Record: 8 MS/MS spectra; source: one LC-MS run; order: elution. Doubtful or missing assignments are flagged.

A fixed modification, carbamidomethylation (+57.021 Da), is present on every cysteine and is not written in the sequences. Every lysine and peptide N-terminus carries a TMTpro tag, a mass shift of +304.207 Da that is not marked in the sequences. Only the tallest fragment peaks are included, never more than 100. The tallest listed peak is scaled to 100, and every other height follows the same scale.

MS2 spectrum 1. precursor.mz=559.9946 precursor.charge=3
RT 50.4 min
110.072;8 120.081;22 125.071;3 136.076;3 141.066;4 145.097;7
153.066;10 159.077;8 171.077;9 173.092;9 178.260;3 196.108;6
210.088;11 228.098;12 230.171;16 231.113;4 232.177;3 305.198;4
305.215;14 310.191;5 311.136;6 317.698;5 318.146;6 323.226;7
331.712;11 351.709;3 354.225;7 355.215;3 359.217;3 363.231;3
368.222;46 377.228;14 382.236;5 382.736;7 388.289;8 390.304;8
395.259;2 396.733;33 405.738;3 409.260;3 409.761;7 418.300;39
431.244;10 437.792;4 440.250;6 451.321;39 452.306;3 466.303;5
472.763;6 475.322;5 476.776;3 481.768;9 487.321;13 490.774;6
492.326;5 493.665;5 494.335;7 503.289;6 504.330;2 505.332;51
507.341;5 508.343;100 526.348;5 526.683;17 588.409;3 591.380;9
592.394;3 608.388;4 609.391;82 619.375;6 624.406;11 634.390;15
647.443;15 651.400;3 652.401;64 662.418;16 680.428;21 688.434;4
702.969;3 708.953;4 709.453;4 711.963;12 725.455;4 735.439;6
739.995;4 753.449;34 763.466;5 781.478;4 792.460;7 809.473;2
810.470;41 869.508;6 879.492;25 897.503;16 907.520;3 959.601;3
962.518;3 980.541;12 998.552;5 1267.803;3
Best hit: ISFTGSTATGK (99%)
Peak identities: 120.081 -> imm F, 141.066 -> internal TG-H2O, 145.097 -> internal TA-CO, 159.077 -> internal TG, 173.092 -> internal TA, 305.198 -> y3²⁺, 305.215 -> tag ion, 331.712 -> y4-H2O²⁺, 382.236 -> y5-H2O²⁺, 390.304 -> a1, 418.300 -> b1, 451.321 -> y1, 487.321 -> b2-H2O, 505.332 -> b2, 508.343 -> y2, 591.380 -> y3-H2O, 609.391 -> y3, 624.406 -> a3, 634.390 -> b3-H2O, 652.401 -> b3, 662.418 -> y4-H2O, 680.428 -> y4, 725.455 -> a4, 735.439 -> b4-H2O, 753.449 -> b4, 763.466 -> y5-H2O, 781.478 -> y5, 792.460 -> b5-H2O, 810.470 -> b5, 869.508 -> a6, 879.492 -> b6-H2O, 897.503 -> b6, 907.520 -> y7-H2O, 980.541 -> b7-H2O, 998.552 -> b7

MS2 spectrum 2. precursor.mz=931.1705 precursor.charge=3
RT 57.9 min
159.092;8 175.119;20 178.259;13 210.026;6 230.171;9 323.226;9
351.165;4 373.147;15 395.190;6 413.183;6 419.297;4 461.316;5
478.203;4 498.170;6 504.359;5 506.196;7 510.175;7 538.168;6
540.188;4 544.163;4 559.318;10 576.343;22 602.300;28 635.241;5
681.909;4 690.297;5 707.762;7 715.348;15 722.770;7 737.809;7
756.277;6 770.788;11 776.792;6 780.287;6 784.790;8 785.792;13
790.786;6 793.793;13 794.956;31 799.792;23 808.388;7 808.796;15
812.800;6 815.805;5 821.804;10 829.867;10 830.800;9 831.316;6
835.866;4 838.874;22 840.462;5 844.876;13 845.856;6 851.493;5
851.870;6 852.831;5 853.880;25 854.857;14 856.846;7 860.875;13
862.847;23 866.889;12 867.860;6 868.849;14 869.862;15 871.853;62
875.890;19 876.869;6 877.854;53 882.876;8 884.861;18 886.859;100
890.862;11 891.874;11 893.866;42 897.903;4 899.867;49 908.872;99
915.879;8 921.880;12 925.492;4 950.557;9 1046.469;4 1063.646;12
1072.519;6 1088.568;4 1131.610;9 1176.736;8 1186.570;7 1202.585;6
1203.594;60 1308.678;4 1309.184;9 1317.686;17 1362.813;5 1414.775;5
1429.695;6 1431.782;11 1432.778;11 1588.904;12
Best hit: RDPTANEDPEWILVEKDR (99%)
Peak identities: 159.092 -> imm W, 175.119 -> y1, 413.183 -> internal PEW, 461.316 -> b1, 559.318 -> b2-NH3, 576.343 -> b2, 602.300 -> b8²⁺, 681.909 -> y8²⁺, 715.348 -> b10²⁺, 794.956 -> y10²⁺, 808.388 -> b11²⁺, 851.493 -> y4, 925.492 -> prec-NH3³⁺, 950.557 -> y5, 1063.646 -> y6, 1088.568 -> b7, 1176.736 -> y7, 1186.570 -> b8-NH3, 1203.594 -> b8, 1309.184 -> b17²⁺, 1362.813 -> y8, 1429.695 -> b10, 1588.904 -> y10

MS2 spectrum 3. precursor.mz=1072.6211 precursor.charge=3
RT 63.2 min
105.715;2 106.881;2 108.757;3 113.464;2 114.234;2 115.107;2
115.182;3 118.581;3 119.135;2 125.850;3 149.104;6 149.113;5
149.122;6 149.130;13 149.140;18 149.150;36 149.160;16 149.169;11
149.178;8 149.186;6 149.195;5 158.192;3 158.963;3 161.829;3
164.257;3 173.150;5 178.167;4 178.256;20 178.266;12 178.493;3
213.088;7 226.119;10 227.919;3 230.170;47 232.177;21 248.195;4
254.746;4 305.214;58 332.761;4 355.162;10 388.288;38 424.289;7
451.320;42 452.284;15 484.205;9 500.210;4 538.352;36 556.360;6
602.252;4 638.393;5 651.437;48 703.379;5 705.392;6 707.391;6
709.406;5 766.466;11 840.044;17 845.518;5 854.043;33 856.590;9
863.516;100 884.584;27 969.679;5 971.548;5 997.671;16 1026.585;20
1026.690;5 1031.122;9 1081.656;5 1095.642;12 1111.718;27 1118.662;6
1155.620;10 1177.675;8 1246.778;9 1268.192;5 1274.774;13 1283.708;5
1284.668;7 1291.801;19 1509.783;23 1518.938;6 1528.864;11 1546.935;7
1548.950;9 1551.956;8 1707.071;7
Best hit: FKLNYKPQEEYPDLSK (99%)
Peak identities: 213.088 -> internal PD, 226.119 -> internal PQ, 305.214 -> tag ion, 355.162 -> internal PQE, 424.289 -> a1, 451.320 -> y1, 452.284 -> b1, 484.205 -> internal PQEE, 538.352 -> y2, 556.360 -> b4²⁺, 651.437 -> y3, 766.466 -> y4, 854.043 -> b6²⁺, 856.590 -> a2, 863.516 -> y5, 884.584 -> b2, 969.679 -> a3, 971.548 -> y11²⁺, 997.671 -> b3, 1026.585 -> y6, 1031.122 -> b9²⁺, 1095.642 -> b10²⁺, 1111.718 -> b4, 1155.620 -> y7, 1246.778 -> a5, 1274.774 -> b5, 1284.668 -> y8, 1509.783 -> y10, 1707.071 -> b6

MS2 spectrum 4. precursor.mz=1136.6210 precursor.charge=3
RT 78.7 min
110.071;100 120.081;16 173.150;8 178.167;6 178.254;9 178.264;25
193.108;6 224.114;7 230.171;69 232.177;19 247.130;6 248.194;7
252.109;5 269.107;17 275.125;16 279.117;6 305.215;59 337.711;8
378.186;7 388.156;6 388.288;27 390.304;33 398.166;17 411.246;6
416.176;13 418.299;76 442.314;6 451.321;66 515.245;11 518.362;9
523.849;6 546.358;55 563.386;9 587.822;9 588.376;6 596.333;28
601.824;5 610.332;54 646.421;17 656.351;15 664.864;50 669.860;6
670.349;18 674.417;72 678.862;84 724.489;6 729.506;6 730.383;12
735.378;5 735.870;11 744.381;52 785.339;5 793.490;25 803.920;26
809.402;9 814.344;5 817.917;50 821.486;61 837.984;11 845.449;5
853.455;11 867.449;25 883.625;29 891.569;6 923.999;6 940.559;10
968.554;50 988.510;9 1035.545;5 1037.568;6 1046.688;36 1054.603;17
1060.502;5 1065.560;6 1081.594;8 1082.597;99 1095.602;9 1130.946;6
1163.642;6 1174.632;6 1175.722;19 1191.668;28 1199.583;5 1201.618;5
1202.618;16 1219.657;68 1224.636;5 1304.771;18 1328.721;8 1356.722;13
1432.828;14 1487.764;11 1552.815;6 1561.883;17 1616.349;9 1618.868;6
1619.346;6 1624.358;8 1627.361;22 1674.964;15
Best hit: LQQFFNHHMFVLEQEEYKK (99%)
Peak identities: 110.071 -> imm H, 120.081 -> imm F, 224.114 -> internal NH-CO, 247.130 -> internal HH-CO, 252.109 -> internal NH, 269.107 -> internal HM, 275.125 -> internal HH, 279.117 -> internal MF, 305.215 -> tag ion, 378.186 -> internal MFV, 390.304 -> a1, 416.176 -> internal HMF, 418.299 -> b1, 442.314 -> y2²⁺, 451.321 -> y1, 515.245 -> internal HMFV, 518.362 -> a2, 523.849 -> y3²⁺, 546.358 -> b2, 601.824 -> b7-NH3²⁺, 610.332 -> b7²⁺, 646.421 -> a3, 669.860 -> b8-H2O²⁺, 670.349 -> b8-NH3²⁺, 674.417 -> b3, 678.862 -> b8²⁺, 735.378 -> b9-H2O²⁺, 735.870 -> b9-NH3²⁺, 744.381 -> b9²⁺, 793.490 -> a4, 809.402 -> b10-NH3²⁺, 817.917 -> b10²⁺, 821.486 -> b4, 837.984 -> y8²⁺, 867.449 -> b11²⁺, 883.625 -> y2, 923.999 -> b12²⁺, 940.559 -> a5, 968.554 -> b5, 988.510 -> b13²⁺, 1046.688 -> y3, 1054.603 -> a6, 1082.597 -> b6, 1130.946 -> prec-NH3³⁺, 1163.642 -> y13²⁺, 1175.722 -> y4, 1191.668 -> a7, 1219.657 -> b7, 1304.771 -> y5, 1328.721 -> a8, 1356.722 -> b8, 1432.828 -> y6, 1487.764 -> b9, 1561.883 -> y7, 1674.964 -> y8

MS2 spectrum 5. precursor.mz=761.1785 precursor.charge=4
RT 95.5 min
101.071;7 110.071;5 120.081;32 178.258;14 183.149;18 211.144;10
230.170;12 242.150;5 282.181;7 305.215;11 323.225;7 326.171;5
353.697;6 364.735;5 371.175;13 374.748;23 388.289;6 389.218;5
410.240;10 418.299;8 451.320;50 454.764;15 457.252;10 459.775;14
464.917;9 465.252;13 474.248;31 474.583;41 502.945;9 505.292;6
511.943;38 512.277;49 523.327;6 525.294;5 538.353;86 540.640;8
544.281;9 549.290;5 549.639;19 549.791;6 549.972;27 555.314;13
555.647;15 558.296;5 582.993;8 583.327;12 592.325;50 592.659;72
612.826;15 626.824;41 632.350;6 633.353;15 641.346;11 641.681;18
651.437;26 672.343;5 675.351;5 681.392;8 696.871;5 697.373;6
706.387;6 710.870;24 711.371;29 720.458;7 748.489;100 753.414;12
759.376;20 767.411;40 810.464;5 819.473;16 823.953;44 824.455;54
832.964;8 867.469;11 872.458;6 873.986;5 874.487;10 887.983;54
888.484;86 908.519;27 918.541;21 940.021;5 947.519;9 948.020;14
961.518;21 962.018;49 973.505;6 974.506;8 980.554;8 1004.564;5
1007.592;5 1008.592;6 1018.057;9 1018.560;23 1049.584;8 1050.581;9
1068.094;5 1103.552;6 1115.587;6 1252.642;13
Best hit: AEQPHTFHPALLQFLVCPLSK (99%)
Peak identities: 101.071 -> imm Q, 110.071 -> imm H, 120.081 -> imm F, 183.149 -> internal PL-CO, 211.144 -> internal PL, 242.150 -> internal LQ, 282.181 -> internal PAL, 305.215 -> tag ion, 371.175 -> internal CPL, 374.748 -> y4²⁺, 389.218 -> internal LQF, 451.320 -> y1, 454.764 -> y5²⁺, 474.248 -> b10³⁺, 474.583 -> b10³⁺ isotope, 505.292 -> b2, 511.943 -> b11³⁺, 512.277 -> b11³⁺ isotope, 523.327 -> internal PALLQ, 538.353 -> y2, 549.290 -> b7-H2O²⁺, 549.639 -> b12³⁺, 549.791 -> b7-H2O²⁺ isotope, 549.972 -> b12³⁺ isotope, 558.296 -> b7²⁺, 592.325 -> b13³⁺, 592.659 -> b13³⁺ isotope, 626.824 -> b8²⁺, 633.353 -> b3, 641.346 -> b14³⁺, 641.681 -> b14³⁺ isotope, 651.437 -> y3, 675.351 -> b9²⁺, 710.870 -> b10²⁺, 711.371 -> b10²⁺ isotope, 748.489 -> y4, 767.411 -> b11²⁺, 823.953 -> b12²⁺, 824.455 -> b12²⁺ isotope, 867.469 -> b5, 887.983 -> b13²⁺, 888.484 -> b13²⁺ isotope, 908.519 -> y5, 961.518 -> b14²⁺, 1007.592 -> y6, 1008.592 -> y6 isotope, 1018.057 -> b15²⁺, 1115.587 -> b7, 1252.642 -> b8

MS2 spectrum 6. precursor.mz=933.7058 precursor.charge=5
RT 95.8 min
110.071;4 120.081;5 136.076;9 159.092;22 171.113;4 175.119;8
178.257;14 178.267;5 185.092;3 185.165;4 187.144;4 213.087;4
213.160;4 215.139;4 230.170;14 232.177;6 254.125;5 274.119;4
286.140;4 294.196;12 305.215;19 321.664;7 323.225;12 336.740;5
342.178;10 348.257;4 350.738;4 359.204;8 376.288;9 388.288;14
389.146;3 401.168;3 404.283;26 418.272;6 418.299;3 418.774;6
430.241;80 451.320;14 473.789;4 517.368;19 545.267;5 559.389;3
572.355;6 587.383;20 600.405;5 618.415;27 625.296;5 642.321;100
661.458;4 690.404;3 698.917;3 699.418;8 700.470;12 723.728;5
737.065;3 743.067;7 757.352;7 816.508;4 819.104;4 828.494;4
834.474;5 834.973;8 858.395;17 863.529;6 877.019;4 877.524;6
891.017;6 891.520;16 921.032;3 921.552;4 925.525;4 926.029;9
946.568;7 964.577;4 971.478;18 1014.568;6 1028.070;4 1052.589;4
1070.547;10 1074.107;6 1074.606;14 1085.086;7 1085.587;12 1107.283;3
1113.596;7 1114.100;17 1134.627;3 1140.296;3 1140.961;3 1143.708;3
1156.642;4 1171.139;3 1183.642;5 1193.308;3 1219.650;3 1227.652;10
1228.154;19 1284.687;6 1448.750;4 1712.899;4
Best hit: VLTPTQVM[Oxidation]NRPSSISWDGLDPGKLYTLVLTDPDAPSR (90%)
Peak identities: 136.076 -> imm Y, 159.092 -> imm W, 171.113 -> internal GL, 175.119 -> y1, 185.092 -> internal PS, 185.165 -> internal LV-CO, 187.144 -> internal LT-CO, 213.087 -> internal DP, 213.160 -> internal LV, 215.139 -> internal LT, 274.119 -> internal SW, 286.140 -> internal DGL, 305.215 -> tag ion, 321.664 -> y6²⁺, 342.178 -> y3-NH3, 359.204 -> y3, 376.288 -> a1, 389.146 -> internal SWD, 401.168 -> internal DGLD, 404.283 -> b1, 430.241 -> y4, 517.368 -> b2, 545.267 -> y5, 587.383 -> internal PGK, 600.405 -> b3-H2O, 618.415 -> b3, 625.296 -> y6-NH3, 642.321 -> y6, 700.470 -> internal PGKL, 757.352 -> y7, 816.508 -> b5, 858.395 -> y8, 863.529 -> internal PGKLY, 964.577 -> internal PGKLYT, 971.478 -> y9, 1070.547 -> y10, 1074.107 -> y17²⁺, 1074.606 -> y17²⁺ isotope, 1183.642 -> y11, 1284.687 -> y12

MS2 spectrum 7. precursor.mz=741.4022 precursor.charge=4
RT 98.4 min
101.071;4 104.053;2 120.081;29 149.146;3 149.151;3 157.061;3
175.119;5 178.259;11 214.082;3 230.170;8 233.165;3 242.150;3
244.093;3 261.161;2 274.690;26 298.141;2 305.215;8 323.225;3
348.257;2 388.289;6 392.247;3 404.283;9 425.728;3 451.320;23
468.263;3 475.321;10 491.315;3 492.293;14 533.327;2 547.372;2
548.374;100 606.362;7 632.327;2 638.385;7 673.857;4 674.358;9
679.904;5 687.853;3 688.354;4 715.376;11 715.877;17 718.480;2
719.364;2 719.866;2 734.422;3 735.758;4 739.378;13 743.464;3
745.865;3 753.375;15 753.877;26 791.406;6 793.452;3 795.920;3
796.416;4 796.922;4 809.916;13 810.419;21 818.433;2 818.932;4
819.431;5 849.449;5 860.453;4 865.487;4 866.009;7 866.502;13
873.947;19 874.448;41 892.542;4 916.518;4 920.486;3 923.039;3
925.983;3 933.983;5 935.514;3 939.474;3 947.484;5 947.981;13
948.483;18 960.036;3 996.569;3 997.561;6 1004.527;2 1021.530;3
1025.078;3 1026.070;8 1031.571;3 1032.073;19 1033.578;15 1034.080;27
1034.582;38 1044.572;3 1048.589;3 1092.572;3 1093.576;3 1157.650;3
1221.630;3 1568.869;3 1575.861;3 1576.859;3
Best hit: VAMQDATAQM[Oxidation]AMLQFISSGLPK (65%); alternatively VAMQDATAQMAM[Oxidation]LQFISSGLPK (30%)
Positional isomers that this scan does not fully resolve.
Peak identities, assuming the first: 101.071 -> imm Q, 104.053 -> imm M, 120.081 -> imm F, 274.690 -> y2²⁺, 305.215 -> tag ion, 404.283 -> b1, 451.320 -> y1, 475.321 -> b2, 548.374 -> y2, 606.362 -> b3, 718.480 -> y4, 734.422 -> b4, 849.449 -> b5, 892.542 -> y6, 920.486 -> b6, 1021.530 -> b7, 1092.572 -> b8, 1093.576 -> b8 isotope
Another precursor seems to contribute: SVFPEAIIIRPSDIFGR (3+), giving 175.119 -> y1, 491.315 -> b2, 492.293 -> y4, 638.385 -> b3, 791.406 -> y7, 935.514 -> b6

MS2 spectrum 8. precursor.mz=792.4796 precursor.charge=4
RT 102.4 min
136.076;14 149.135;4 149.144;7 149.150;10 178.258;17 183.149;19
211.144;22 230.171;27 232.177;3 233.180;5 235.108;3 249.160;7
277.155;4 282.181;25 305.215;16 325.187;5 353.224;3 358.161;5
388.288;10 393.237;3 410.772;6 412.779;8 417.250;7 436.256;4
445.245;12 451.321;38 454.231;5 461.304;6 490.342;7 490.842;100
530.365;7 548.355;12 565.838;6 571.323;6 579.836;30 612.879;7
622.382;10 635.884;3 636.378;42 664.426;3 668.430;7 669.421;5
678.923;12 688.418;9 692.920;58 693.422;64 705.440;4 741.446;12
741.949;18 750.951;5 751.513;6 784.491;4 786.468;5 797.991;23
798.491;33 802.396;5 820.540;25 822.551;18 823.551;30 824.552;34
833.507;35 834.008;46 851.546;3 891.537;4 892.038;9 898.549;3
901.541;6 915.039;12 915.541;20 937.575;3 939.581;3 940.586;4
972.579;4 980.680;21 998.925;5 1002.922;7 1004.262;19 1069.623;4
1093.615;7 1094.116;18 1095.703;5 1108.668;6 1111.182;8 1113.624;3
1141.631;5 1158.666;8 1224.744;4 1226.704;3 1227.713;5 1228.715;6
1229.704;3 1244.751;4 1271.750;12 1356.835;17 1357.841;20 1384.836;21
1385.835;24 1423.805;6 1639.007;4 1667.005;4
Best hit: MLRPLNELLPLAYIEDPKK at M+1 (90%)
Peak identities: 136.076 -> imm Y, 183.149 -> internal PL-CO, 211.144 -> internal PL, 235.108 -> internal AY, 249.160 -> internal YI-CO, 277.155 -> internal YI, 282.181 -> internal PLA, 305.215 -> tag ion, 325.187 -> internal PLN, 353.224 -> b3²⁺, 358.161 -> internal IED, 393.237 -> b4-NH3²⁺, 436.256 -> b1, 445.245 -> internal PLAY, 451.321 -> y1, 454.231 -> internal PLNE, 490.842 -> y3²⁺, 530.365 -> internal PK, 548.355 -> y4²⁺, 571.323 -> b7-NH3²⁺, 579.836 -> b7²⁺, 612.879 -> y5²⁺, 636.378 -> b8²⁺, 669.421 -> y6²⁺, 688.418 -> b3-NH3, 692.920 -> b9²⁺, 693.422 -> b9²⁺ isotope, 705.440 -> b3, 741.446 -> b10²⁺, 741.949 -> y7-H2O²⁺, 750.951 -> y7²⁺, 784.491 -> b4-H2O, 786.468 -> y8²⁺, 797.991 -> b11²⁺, 798.491 -> b11²⁺ isotope, 833.507 -> b12²⁺, 834.008 -> y9-H2O²⁺, 891.537 -> y10²⁺, 892.038 -> y10²⁺ isotope, 898.549 -> b5-NH3, 915.039 -> b13²⁺, 915.541 -> b13²⁺ isotope, 980.680 -> y3, 1093.615 -> b16²⁺, 1094.116 -> b16²⁺ isotope, 1095.703 -> y4, 1141.631 -> b7-NH3, 1158.666 -> b7, 1224.744 -> y5, 1271.750 -> b8, 1356.835 -> a9, 1357.841 -> a9 isotope, 1384.836 -> b9, 1385.835 -> b9 isotope, 1667.005 -> y9-H2O

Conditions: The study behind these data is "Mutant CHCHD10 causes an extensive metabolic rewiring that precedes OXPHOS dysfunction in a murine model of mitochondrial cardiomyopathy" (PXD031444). Sampled organism(s): Mus musculus. The proteins underwent trypsin digestion. Fragmentation: HCD; instrument: Orbitrap Fusion Lumos.